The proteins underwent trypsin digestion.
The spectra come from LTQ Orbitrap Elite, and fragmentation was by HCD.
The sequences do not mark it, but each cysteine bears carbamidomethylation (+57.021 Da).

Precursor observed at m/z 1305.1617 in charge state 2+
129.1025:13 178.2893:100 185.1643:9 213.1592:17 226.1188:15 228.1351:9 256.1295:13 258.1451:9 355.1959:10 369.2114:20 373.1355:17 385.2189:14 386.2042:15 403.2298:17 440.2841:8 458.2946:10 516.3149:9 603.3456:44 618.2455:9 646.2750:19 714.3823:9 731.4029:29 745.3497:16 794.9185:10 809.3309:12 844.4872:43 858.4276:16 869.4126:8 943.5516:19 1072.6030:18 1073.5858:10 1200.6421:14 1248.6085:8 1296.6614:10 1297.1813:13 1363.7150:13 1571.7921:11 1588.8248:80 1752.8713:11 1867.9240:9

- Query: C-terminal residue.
  Lysine, symbol K.

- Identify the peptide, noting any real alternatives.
  VLSSVQEDYPQYQEVLQSIQQK (very strong, 99%)

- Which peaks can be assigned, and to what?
  129.1025: y1-H2O+, 185.1643: a2+, 213.1592: b2+, 226.1188: int PQ, 228.1351: int VQ, 258.1451: y2-NH3+, 369.2114: b4-H2O+, 373.1355: int QED, 385.2189: y3-H2O+, 386.2042: y3-NH3+, 403.2298: y3+, 516.3149: y4+, 603.3456: y5+, 714.3823: y6-NH3+, 731.4029: y6+, 745.3497: int PQYQEV, 794.9185: y13++, 844.4872: y7+, 858.4276: b8+, 943.5516: y8+, 1072.6030: y9+, 1200.6421: y10+, 1296.6614: p-NH3++, 1363.7150: y11+, 1571.7921: y13-NH3+, 1588.8248: y13+

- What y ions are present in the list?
  y3, y4, y5, y6, y7, y8, y9, y10, y11 and y13.

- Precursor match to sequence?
  theoretical_mz=1305.1583; error=+2.6 ppm.

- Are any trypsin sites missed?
  Missed cleavages: none.